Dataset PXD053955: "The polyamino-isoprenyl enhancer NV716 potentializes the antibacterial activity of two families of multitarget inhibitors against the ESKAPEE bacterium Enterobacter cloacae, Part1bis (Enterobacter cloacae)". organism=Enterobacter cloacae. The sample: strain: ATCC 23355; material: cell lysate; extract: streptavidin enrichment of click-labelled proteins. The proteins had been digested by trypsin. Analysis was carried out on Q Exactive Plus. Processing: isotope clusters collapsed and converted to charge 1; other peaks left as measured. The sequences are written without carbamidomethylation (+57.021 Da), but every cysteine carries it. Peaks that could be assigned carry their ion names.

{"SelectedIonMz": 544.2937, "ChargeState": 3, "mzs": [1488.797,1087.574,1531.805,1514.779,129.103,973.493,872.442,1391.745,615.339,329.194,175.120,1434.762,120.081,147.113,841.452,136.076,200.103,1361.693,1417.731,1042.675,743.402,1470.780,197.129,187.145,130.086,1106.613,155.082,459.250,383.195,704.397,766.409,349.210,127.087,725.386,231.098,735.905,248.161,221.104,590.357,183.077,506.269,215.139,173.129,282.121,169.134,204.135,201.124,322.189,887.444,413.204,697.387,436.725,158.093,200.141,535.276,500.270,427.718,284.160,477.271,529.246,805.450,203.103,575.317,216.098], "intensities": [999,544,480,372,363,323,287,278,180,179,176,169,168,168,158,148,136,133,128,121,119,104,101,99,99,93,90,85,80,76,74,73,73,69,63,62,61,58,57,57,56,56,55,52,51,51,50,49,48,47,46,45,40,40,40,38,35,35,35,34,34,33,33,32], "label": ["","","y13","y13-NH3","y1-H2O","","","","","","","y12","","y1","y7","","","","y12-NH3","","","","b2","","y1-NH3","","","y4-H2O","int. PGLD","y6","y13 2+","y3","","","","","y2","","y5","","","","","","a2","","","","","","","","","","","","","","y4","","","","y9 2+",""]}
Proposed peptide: VPGLDHK[+43.0058]HNLQTTK (likely)
Observed mass: 1629.859 Da